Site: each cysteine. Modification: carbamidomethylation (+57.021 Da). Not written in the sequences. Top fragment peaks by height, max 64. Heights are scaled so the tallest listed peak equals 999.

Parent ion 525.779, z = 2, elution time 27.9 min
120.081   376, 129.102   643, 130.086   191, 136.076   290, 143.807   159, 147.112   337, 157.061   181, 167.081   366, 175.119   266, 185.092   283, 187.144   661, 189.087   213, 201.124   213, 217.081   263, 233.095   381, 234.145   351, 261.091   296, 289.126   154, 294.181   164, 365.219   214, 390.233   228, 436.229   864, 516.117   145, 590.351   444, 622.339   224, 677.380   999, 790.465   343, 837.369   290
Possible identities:
#1 EMISSLGVSK, probability 99%
Molecular formula: C44H79N11O16S; Monoisotopic mass: 1049.5427 Da; Matched intensity: 44%; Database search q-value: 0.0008; Protein: DNA repair protein RAD50 (RAD50, Q92878); Location: 139-148; Organism: Homo sapiens; Observed mass: 1049.543 Da
Annotation: y1-18 (129.102) | y1-17 (130.086) | y1 (147.112) | a2 (233.095) | y2 (234.145) | b2 (261.091) | y4 (390.233) | y6 (590.351) | y7 (677.380) | y8 (790.465)

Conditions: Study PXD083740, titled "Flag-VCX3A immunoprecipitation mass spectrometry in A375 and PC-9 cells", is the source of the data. The sample derives from Homo sapiens. Protein digestion was performed with trypsin. Fragmentation: HCD; instrument: Q Exactive HF.